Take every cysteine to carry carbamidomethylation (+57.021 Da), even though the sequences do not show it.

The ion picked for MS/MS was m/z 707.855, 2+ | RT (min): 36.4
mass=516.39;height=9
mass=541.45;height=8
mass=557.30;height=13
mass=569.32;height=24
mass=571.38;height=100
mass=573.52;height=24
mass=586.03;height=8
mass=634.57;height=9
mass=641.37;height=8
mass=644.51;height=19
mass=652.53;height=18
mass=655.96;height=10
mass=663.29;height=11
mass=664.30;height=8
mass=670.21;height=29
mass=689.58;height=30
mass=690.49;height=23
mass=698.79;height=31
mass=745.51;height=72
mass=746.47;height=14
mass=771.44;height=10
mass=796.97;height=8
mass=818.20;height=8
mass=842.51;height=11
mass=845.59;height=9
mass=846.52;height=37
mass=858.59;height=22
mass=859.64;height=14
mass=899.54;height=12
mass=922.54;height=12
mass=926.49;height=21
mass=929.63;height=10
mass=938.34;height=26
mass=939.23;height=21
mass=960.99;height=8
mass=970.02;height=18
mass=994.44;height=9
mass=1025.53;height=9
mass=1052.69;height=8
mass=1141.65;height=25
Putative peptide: GSEPDAITAGDIIR (prob. 0.99)
Formula: C59H99N17O23
Matched intensity: 54%
From protein: HTH-type transcriptional regulator CymR (cymR, O34527)
Position in protein: 68-81
Neutral mass: 1413.695 Da
Cleavage: one end was not made by the enzyme
Marked peaks:
mass=516.39;height=9 y4+
mass=541.45;height=8 ?
mass=557.30;height=13 b6+
mass=569.32;height=24 ?
mass=571.38;height=100 y11++
mass=573.52;height=24 y5+
mass=586.03;height=8 ?
mass=634.57;height=9 ?
mass=641.37;height=8 ?
mass=644.51;height=19 y6+
mass=652.53;height=18 ?
mass=655.96;height=10 ?
mass=663.29;height=11 ?
mass=664.30;height=8 ?
mass=670.21;height=29 b7+
mass=689.58;height=30 ?
mass=690.49;height=23 ?
mass=698.79;height=31 precursor-H2O++
mass=745.51;height=72 y7+
mass=746.47;height=14 y7+ iso1
mass=771.44;height=10 b8+
mass=796.97;height=8 ?
mass=818.20;height=8 ?
mass=842.51;height=11 b9+
mass=845.59;height=9 ?
mass=846.52;height=37 ?
mass=858.59;height=22 y8+
mass=859.64;height=14 y8+ iso1
mass=899.54;height=12 b10+
mass=922.54;height=12 ?
mass=926.49;height=21 ?
mass=929.63;height=10 y9+
mass=938.34;height=26 ?
mass=939.23;height=21 ?
mass=960.99;height=8 ?
mass=970.02;height=18 ?
mass=994.44;height=9 ?
mass=1025.53;height=9 ?
mass=1052.69;height=8 ?
mass=1141.65;height=25 y11+

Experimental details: Biological source: Bacillus subtilis subsp. subtilis str. 168. Experimental condition: strain: 168 trp+; material: cells (intracellular proteins); extract: Arg-C digest; method: LTQ Orbitrap Elite, CID. Ion dissociation was performed by CID. Fragment tolerance: 0.5 m/z.